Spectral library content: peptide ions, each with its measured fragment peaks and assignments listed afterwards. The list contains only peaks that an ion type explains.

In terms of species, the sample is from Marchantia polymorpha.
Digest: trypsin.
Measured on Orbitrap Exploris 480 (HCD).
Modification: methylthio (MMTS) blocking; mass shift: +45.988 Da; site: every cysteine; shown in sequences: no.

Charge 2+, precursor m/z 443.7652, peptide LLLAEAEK
```
129.102   11 y1-18
130.086   5 y1-17
147.113   15 y1
157.133   6 internal LA-28
173.092   3 internal AE-28
183.076   2 internal AE-18
185.128   12 internal LA
199.180   100 a2
201.087   14 internal AE
227.175   33 b2
258.144   11 y2-18
272.124   8 internal AEA
276.155   14 y2
298.212   2 internal LLA
312.118   2 internal EAE-18
314.171   14 internal LAE
330.129   3 internal EAE
347.192   24 y3
385.207   10 internal LAEA
401.166   6 internal AEAE
458.224   7 y4-18
476.234   14 y4
547.271   40 y5
642.344   3 y6-18
660.355   95 y6
773.439   24 y7
```
Confidence: high